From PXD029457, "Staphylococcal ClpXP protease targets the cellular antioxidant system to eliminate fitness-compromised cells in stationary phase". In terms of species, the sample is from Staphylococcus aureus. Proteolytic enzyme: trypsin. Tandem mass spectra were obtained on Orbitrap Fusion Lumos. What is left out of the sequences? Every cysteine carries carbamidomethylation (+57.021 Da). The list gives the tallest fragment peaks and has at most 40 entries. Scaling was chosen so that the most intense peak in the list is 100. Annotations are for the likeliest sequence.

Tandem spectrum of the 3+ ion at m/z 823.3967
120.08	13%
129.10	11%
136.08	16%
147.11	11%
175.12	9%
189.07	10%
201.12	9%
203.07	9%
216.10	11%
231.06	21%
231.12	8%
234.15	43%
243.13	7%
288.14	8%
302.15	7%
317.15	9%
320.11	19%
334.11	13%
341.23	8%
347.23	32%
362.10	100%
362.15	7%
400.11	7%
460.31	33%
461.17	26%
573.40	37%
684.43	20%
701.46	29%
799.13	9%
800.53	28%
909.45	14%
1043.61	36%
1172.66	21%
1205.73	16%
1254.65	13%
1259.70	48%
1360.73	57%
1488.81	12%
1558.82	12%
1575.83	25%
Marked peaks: y1 (147.11); y2 (234.15); y3 (347.23); y4 (460.31); y5 (573.40); y6 (701.46); y7 (800.53); y9 (1043.61); y10 (1172.66); y11 (1259.70); y12 (1360.73); y13 (1488.81); y14 (1575.83); b2 (231.06); b3 (362.10); b4 (461.17); y1-H2O (129.10); y6-NH3 (684.43); y14-NH3 (1558.82); a2 (203.07); a3 (334.11); internal MG (189.07); internal LS (201.12); internal SQ (216.10); internal MV (231.12); internal VMG (288.14); internal GML (302.15); internal SQT (317.15); internal MGM (320.11)
Interpretation: DDMVMGMLSQTSENEVQILLSK (near certain)
Mods: none; Calculated mass: 2467.1644 Da; Mass error: +1.5 ppm; Matched intensity: 86%; Backbone bonds with an ion: 16 of 21; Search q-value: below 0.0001